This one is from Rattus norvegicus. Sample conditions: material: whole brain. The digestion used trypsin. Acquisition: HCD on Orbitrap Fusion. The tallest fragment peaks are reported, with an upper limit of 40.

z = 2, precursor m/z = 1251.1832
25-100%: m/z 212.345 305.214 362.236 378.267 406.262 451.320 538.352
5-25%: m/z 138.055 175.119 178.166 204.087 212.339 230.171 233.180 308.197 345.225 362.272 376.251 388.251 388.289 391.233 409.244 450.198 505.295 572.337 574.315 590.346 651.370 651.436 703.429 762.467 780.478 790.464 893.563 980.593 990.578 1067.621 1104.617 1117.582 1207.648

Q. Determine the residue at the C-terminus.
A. The residue is lysine (K).

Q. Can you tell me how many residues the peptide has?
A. Peptide length = 18 residues.

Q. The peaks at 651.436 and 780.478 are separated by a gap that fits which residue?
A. Gap of 129.042 observed, consistent with residue mass 129.043 for glutamate (E).

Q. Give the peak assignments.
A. 451.320 y1 +K[TMTpro], 538.352 y2 +S, 651.436 y3 +I, 780.478 y4 +E, 893.563 y5 +I, 980.593 y6 +S, 1067.621 y7 +S, 406.262 b1 +[TMTpro]-T, 590.346 b3 +PS, 703.429 b4 +L, 790.464 b5 +S, 990.578 b7 +SL, 1104.617 b8 +N, 762.467 y4-H2O, 572.337 b3-H2O, 378.267 a1, 305.214 cleaved tag

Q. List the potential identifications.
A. {"[TMTpro]-TPSLSSLNSQDSSIEISK[TMTpro]": "99%"}

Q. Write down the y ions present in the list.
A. y1, y2, y3, y4, y5, y6 and y7.